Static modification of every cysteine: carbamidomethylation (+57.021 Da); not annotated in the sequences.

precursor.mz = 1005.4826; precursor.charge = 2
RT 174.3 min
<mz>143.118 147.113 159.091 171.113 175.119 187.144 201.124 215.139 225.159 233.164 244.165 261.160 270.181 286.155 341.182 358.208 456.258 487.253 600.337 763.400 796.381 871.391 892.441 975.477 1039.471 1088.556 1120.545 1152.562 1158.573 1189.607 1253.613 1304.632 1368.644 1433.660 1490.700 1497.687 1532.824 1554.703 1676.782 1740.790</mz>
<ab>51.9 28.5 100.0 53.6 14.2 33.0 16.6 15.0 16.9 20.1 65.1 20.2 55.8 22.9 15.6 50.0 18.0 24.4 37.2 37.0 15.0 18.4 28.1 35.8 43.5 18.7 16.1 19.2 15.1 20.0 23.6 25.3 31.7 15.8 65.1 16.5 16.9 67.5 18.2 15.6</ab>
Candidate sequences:
#1 GIVWGEDTLM[+15.9949]EYLENPK 99%
Molecular formula: C90H136N20O30S | Monoisotopic mass: 2008.9452 Da | Matched intensity: 85% | Cleavages seen: 15 of 16 | From protein: Cytochrome c (cyc, Q6IQM2) | Measured neutral mass: 2008.951 Da | Order taken from the database: G1-I2
Fragment matches: y1 = 147.113, y2 = 244.165, y3 = 358.208, y4 = 487.253, y5 = 600.337, y6 = 763.400, y7 = 892.441, y8 = 1039.471, y9 = 1152.562, y10 = 1253.613, y11 = 1368.644, y12 = 1497.687, y13 = 1554.703, y14 = 1740.790, b2 = 171.113, b3 = 270.181, b4 = 456.258, y3-NH3 = 341.182, y8-CH4SO = 975.477, y9-CH4SO = 1088.556, y10-CH4SO = 1189.607, y11-CH4SO = 1304.632, y13-CH4SO = 1490.700, y14-CH4SO = 1676.782, a2 = 143.118, int TL-CO = 187.144, int TL = 215.139, int VW = 286.155, Imm-W = 159.091

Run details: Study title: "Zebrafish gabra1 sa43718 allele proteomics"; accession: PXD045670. The sample was obtained from Danio rerio. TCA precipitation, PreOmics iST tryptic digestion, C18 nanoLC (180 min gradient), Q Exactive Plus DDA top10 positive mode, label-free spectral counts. Recorded for this sample: material: whole brain homogenate. Protease used: trypsin.